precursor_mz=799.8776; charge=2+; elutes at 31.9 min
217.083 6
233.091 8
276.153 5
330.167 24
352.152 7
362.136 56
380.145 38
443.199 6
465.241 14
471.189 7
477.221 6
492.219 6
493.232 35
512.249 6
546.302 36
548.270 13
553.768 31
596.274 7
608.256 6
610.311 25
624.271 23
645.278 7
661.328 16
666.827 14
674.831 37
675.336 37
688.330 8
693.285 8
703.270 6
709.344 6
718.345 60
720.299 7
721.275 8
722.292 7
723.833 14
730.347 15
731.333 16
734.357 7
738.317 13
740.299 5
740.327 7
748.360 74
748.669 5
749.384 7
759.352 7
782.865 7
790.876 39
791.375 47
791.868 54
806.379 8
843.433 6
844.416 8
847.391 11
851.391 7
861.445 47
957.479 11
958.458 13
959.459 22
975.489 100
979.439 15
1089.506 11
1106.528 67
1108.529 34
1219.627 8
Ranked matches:
  YSELMNLSDRNEK - 99%
Elemental formula: C66H107N19O25S
Calculated monoisotopic mass: 1597.7406 Da
Error: +0.0 ppm
Intensity explained: 74%
Backbone bonds with an ion: 10 of 12
Measured neutral mass: 1597.741 Da
Order taken from the database: R10-N11, E12-K13
Fragment annotation: 975.489 is y_8 | 748.360 is y_6 | 1106.528 is y_9 | 718.345 is y_12++ | 362.136 is b_3-H2O | 861.445 is y_7 | 791.375 is p-H2O++ 13C | 790.876 is p-H2O++ | 380.145 is b_3 | 675.336 is y_11++ 13C | 674.831 is y_11++ | 546.302 is y_4 | 493.232 is b_4 | 553.768 is y_9++ | 610.311 is y_10++ | 330.167 is int. SEL | 624.271 is b_5 | 661.328 is y_5 | 731.333 is y_6-NH3 | 730.347 is y_6-H2O | 738.317 is b_6 | 958.458 is y_8-NH3 | 957.479 is y_8-H2O | 1089.506 is y_9-NH3 | 233.091 is b_2-H2O | 844.416 is y_7-NH3 | 352.152 is a_3 | 720.299 is b_6-H2O | 851.391 is b_7 | 596.274 is b_10-H2O++ | 709.344 is y_12-H2O++ | 843.433 is y_7-H2O | 217.083 is int. SE | 276.153 is y_2

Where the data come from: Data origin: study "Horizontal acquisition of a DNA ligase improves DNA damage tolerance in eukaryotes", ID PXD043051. Material from Adineta vaga was analysed. Experimental condition: material: whole animal soluble protein extract. Digestion enzyme: trypsin. Data acquired on timsTOF Pro.